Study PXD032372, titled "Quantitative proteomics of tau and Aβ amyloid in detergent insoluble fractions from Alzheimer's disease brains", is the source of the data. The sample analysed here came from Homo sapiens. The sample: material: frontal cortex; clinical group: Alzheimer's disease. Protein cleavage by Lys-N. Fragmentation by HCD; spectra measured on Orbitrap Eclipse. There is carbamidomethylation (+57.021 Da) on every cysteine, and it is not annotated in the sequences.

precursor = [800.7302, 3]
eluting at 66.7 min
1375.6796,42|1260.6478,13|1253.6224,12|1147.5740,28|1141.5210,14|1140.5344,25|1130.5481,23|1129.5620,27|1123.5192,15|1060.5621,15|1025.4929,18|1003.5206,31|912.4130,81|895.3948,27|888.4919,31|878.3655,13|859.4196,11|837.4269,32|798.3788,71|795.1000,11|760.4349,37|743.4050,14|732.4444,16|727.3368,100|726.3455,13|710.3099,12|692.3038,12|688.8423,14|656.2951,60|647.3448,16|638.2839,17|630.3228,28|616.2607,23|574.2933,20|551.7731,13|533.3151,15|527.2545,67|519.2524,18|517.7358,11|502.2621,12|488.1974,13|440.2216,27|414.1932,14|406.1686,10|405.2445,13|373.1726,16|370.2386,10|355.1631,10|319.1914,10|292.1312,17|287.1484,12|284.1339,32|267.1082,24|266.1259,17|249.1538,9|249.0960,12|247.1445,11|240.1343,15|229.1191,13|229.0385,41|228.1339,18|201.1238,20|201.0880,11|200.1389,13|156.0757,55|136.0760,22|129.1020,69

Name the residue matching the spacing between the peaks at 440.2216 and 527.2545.
It works out to 87.0329, which fits serine (S) (residue mass 87.0320).

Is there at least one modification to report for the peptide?
The answer is no.

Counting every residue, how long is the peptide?
It contains 22 residues.

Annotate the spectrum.
156.0757 = y1, 284.1339 = y2, 440.2216 = y4, 527.2545 = y5, 656.2951 = y6, 727.3368 = y7, 798.3788 = y8, 912.4130 = y9, 1025.4929 = y10, 1140.5344 = y11, 1253.6224 = y12, 405.2445 = b3, 533.3151 = b4, 647.3448 = b5, 760.4349 = b6, 888.4919 = b7, 1003.5206 = b8, 502.2621 = b8++, 1060.5621 = b9, 1147.5740 = b10, 574.2933 = b10++, 1260.6478 = b11, 1375.6796 = b12, 837.4269 = b15++, 266.1259 = y2-H2O, 267.1082 = y2-NH3, 638.2839 = y6-H2O, 710.3099 = y7-NH3, 355.1631 = y7-H2O++, 895.3948 = y9-NH3, 1123.5192 = y11-NH3, 630.3228 = b5-NH3, 743.4050 = b6-NH3, 1129.5620 = b10-H2O, 1130.5481 = b10-NH3, 200.1389 = internal NI-CO, 201.0880 = internal AE, 201.1238 = internal SL, 228.1339 = internal NI, 229.1191 = internal LD, 373.1726 = internal DGSL, 406.1686 = internal YQN, 519.2524 = internal IYQN, 136.0760 = Imm-Y

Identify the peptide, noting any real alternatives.
KIYQNIQDGSLDLNAAESGVQH (prob. 99%)

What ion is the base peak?
That peak, m/z 727.3368, is y7: the last 7 residues (AESGVQH), charge 1+.

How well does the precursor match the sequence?
The calculated m/z comes out at 800.7312, for an error of -1.2 ppm.